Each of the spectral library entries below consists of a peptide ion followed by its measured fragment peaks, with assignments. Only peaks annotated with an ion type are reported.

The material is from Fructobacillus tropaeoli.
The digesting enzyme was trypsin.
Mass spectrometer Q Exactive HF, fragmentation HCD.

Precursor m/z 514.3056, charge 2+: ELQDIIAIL
1) picco 84.045 int. 2 immonium E-H2O
2) picco 86.097 int. 100 immonium L/I
3) picco 101.071 int. 3 immonium Q
4) picco 132.102 int. 19 y1
5) picco 157.133 int. 4 internal-IA-CO
6) picco 185.129 int. 4 internal-IA
7) picco 201.124 int. 2 internal-DI-CO
8) picco 215.139 int. 2 a2
9) picco 225.123 int. 2 b2-H2O
10) picco 229.119 int. 1 internal-DI
11) picco 242.150 int. 2 internal-LQ
12) picco 243.133 int. 2 b2
13) picco 244.093 int. 3 internal-QD
14) picco 245.185 int. 6 y2
15) picco 353.182 int. 3 b3-H2O
16) picco 357.177 int. 4 internal-LQD
17) picco 371.193 int. 1 b3
18) picco 413.239 int. 2 internal-DIIA
19) picco 468.211 int. 6 b4-H2O
20) picco 486.220 int. 3 b4
21) picco 571.311 int. 1 a5
22) picco 581.294 int. 3 b5-H2O
23) picco 599.306 int. 3 b5
Confidence in the match: 0.99